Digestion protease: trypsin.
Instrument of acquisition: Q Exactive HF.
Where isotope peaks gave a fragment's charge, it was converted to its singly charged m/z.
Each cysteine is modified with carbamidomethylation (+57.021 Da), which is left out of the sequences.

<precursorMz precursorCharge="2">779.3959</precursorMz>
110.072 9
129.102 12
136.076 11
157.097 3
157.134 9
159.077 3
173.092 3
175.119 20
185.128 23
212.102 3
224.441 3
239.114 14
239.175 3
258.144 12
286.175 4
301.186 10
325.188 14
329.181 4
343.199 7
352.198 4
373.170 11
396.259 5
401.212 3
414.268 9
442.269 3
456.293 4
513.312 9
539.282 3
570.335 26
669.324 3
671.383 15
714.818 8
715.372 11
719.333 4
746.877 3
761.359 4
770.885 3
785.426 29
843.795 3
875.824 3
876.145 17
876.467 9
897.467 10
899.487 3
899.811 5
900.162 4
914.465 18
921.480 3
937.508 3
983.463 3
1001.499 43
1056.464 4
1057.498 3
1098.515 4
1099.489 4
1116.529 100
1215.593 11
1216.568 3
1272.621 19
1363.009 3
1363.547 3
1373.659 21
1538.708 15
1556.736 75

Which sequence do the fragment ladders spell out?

With a charge of 2+, the precursor at m/z 779.3959 amounts to 1556.777 Da as a neutral molecule.

Stepping through the y ions from the C-terminus, beginning from water plus a proton (19.018):
y1 175.119: +156.101 = R
y ion 456.293: +281.174 = a gap of unknown composition
y ion 513.312: +57.019 = G
y ion 570.335: +57.023 = G
y ion 671.383: +101.048 = T
y ion 785.426: +114.043 = N
y ion 914.465: +129.039 = E
y ion 1001.499: +87.034 = S
y ion 1116.529: +115.030 = D
y ion 1215.593: +99.064 = V
y ion 1272.621: +57.028 = G
y ion 1373.659: +101.038 = T
MH+ - last y ion: 184.13 = a gap that may be A + L/I (this step gives no order)

b ions in order from the N-terminus, measured from a proton (1.007):
b2 185.128: +184.121 = a gap that may be A + L/I (this step gives no order)
b3 286.175: +101.047 = T
b4 343.199: +57.024 = G
b5 442.269: +99.070 = V

Result: {184.121}TGVDSENTGG{281.174}R, incomplete where a mass is shown.

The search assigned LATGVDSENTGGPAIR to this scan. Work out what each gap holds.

LA accounts for the 184.121 gap (calc. 184.121).
PAI accounts for the 281.174 gap (calc. 281.174).
Its calculated mass is 1556.779 Da, and the precursor gives 1556.777.

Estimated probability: 0.99
Explained peaks: 129.102 [int(GV-CO)]; 157.097 [int(GV)]; 157.134 [a2]; 159.077 [int(TG)]; 173.092 [int(AT)]; 175.119 [y1]; 185.128 [b2]; 212.102 [int(GGP)]; 258.144 [int(TGV)]; 286.175 [b3]; 325.188 [b4-H2O]; 329.181 [int(ATGV)]; 343.199 [b4]; 373.170 [int(TGVD)]; 414.268 [a5]; 442.269 [b5]; 456.293 [y4]; 513.312 [y5]; 539.282 [b6-H2O]; 570.335 [y6]; 671.383 [y7]; 770.885 [prec-NH3++]; 785.426 [y8]; 914.465 [y9]; 1001.499 [y10]; 1098.515 [y11-H2O]; 1099.489 [y11-NH3]; 1116.529 [y11]; 1215.593 [y12]; 1272.621 [y13]; 1373.659 [y14]